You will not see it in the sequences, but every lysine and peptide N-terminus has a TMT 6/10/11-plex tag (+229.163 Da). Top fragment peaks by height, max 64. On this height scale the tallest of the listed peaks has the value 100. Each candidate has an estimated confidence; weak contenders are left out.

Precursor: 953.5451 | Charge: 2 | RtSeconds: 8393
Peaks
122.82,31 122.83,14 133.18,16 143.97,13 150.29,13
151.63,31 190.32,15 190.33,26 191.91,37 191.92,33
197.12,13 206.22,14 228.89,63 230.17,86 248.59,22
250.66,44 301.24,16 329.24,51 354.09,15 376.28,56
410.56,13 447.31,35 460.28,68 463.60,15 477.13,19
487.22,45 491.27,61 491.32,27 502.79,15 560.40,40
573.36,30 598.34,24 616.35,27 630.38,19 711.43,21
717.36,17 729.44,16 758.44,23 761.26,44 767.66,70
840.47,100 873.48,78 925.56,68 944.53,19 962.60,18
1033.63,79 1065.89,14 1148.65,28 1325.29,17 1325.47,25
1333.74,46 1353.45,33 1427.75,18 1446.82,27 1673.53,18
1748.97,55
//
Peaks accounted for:
- tag ion, 230.17
- y(8), 1033.63
- b(6), 873.48
- b(2), 460.28
- y(1), 376.28
- b(1), 329.24
- y(11), 1333.74
- y(3), 560.40
- y(2), 447.31
- b(3), 573.36
- y(9), 1148.65
- y(12), 1446.82
- b(5), 758.44
- b(4), 630.38
- y(7), 962.60
- a(1), 301.24
Potential peptides: {"VMIGQN[+0.9840]AAMSILAK": 0.99}
Modifications: deamidation on N6 | Theoretical neutral mass: 1905.0833 Da | Precursor mass error: -4.0 ppm | Share of listed intensity explained: 37% | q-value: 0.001 | Protein match: Cytochrome d ubiquinol oxidase subunit II (cydB, A0A2A5L7U0) | Protein positions: 278-291 | Precursor neutral mass: 1905.076 Da

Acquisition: Source species: Lacticaseibacillus rhamnosus. Vesicles lysed in 8 M urea, reduced with DTT, alkylated with iodoacetamide, trypsin digested, C18 desalted, TMT 6-plex labelled and pooled; nano-LC on PepMap C18 50 cm, 180 min gradient, Orbitrap Exploris 480. The proteins underwent trypsin digestion. Fragment ions were generated by HCD.